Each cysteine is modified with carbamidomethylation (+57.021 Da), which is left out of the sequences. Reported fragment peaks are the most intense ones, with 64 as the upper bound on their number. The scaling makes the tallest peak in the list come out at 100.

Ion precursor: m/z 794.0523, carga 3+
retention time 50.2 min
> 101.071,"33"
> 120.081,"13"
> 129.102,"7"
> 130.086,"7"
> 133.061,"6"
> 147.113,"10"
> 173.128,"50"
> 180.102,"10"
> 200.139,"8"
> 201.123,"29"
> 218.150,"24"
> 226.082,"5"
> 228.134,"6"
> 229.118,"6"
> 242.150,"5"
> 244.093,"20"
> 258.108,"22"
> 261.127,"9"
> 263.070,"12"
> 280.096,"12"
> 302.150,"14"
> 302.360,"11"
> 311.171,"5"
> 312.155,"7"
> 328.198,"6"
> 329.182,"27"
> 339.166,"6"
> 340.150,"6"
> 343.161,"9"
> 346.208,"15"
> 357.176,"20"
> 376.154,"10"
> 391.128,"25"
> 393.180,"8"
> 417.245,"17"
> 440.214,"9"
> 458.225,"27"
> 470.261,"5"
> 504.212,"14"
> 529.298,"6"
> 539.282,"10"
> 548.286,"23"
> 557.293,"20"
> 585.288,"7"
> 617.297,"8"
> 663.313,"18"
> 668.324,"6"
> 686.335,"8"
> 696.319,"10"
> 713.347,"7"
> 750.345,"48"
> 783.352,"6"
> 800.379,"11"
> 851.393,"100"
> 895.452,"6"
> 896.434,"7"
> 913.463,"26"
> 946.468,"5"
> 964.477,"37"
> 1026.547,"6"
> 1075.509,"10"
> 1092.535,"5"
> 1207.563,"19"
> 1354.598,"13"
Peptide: SLQEVENIIM(ox)DQLTSDMAQAK
Confidence: 99%
PTMs: oxidation on M10 | Elemental formula: C98H166N26O38S2 | Calculated mass: 2379.1298 Da | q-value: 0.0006 | Protein match: Periplasmic chaperone PpiD (JBJ86_07665, A0AAN5PJ34) | Protein's organism: Legionella pneumophila | Order taken from the database: S1-L2
What each peak is:
- imm. Q, 101.071
- y1-H2O, 129.102
- y1-NH3, 130.086
- y1, 147.113
- a2, 173.128
- y2-H2O, 200.139
- b2, 201.123
- y2, 218.150
- int(EN-H2O), 226.082
- int(NI), 228.134
- int(EV), 229.118
- int(LQ), 242.150
- int(EN), 244.093
- int(QE), 258.108
- int(IM(ox)), 261.127
- int(M(ox)D), 263.070
- b3-H2O, 311.171
- b3-NH3, 312.155
- y3-H2O, 328.198
- b3, 329.182
- int(QEV-H2O), 339.166
- int(VEN), 343.161
- y3, 346.208
- int(QEV), 357.176
- int(IM(ox)D), 376.154
- int(M(ox)DQ), 391.128
- y4, 417.245
- b4-H2O, 440.214
- b4, 458.225
- int(LQEV), 470.261
- int(IM(ox)DQ), 504.212
- a5, 529.298
- b5-H2O, 539.282
- y5, 548.286
- b5, 557.293
- y6, 663.313
- b6-H2O, 668.324
- b6, 686.335
- y7, 750.345
- b7-NH3, 783.352
- b7, 800.379
- y8, 851.393
- b8-H2O, 895.452
- b8-NH3, 896.434
- b8, 913.463
- y9-H2O, 946.468
- y9, 964.477
- b9, 1026.547
- y10-NH3, 1075.509
- y10, 1092.535
- y11, 1207.563
- y12, 1354.598

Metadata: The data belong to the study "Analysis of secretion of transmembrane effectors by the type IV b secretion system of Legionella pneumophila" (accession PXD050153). In terms of species, the sample is from Legionella pneumophila. Proteins were cut into peptides with trypsin. The measurements used Q Exactive as the mass spectrometer and HCD for fragmentation.